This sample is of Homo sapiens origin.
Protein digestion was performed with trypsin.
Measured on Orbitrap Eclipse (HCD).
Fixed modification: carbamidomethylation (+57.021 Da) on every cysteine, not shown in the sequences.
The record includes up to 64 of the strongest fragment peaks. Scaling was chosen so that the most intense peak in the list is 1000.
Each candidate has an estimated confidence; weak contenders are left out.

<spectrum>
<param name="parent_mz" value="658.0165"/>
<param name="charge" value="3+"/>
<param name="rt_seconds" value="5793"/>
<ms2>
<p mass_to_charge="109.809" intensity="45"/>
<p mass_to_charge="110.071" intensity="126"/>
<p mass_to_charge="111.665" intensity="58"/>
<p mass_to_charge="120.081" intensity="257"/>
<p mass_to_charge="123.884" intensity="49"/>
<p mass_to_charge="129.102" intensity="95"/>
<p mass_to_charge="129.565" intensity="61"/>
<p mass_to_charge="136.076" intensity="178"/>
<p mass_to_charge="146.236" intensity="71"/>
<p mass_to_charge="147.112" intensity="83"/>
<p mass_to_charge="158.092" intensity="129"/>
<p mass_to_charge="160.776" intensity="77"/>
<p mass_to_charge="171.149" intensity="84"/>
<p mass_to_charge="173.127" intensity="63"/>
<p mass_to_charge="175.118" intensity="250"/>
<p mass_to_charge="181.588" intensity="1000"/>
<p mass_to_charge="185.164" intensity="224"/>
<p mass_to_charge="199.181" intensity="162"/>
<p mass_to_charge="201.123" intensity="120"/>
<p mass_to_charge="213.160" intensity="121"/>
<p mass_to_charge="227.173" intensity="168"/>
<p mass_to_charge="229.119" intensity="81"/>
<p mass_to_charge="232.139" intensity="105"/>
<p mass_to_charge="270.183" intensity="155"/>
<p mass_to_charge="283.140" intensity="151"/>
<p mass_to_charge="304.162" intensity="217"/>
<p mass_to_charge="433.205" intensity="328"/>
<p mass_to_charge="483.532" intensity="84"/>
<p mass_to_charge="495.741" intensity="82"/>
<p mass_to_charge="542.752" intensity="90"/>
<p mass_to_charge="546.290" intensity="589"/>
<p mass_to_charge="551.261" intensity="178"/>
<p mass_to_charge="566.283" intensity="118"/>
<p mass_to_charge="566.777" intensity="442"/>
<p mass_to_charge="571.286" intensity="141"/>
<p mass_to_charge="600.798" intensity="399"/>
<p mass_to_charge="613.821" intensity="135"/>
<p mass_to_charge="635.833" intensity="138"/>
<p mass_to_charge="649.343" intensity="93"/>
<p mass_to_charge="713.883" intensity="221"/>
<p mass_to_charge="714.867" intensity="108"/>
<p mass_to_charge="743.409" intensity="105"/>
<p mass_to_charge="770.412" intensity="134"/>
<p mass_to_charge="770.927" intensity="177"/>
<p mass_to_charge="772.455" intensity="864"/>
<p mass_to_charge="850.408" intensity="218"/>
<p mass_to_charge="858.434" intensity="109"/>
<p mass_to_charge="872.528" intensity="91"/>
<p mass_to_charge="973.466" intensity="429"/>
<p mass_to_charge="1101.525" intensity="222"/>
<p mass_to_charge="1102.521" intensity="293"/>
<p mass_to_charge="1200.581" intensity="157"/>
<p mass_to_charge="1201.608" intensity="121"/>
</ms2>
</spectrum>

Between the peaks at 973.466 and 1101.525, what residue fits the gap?
Peak-to-peak difference 128.059; matches glutamine (Q), residue mass 128.059.

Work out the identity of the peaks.
175.118 → y1 +R
304.162 → y2 +E
433.205 → y3 +E
546.290 → y4 +L
772.455 → y6 +LL
571.286 → b5
858.434 → b8 +SLS
973.466 → b9 +D
1101.525 → b10 +Q
551.261 → b10^2
1200.581 → b11 +V
600.798 → b11^2
713.883 → b13^2 +LL
770.412 → b14^2 +L
158.092 → y1-NH3
649.343 → y11-NH3^2
542.752 → b10-NH3^2
173.127 → int. SL-CO
185.164 → int. VL-CO
201.123 → int. SL
213.160 → int. VL
1102.521 → b10 iso1

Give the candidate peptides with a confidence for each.
GDRIESLSDQVLLLEER [near certain]

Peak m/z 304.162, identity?
m/z: 304.162 | Ion: y2 | Description: the last 2 residues (ER), charge 1+

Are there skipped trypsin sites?
It contains 1, located after R3.

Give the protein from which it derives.
Epidermal growth factor-like protein 8 (EGFL8, Q99944), residues 259 to 275.

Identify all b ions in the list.
b5, b8, b9, b10, b11, b13 and b14.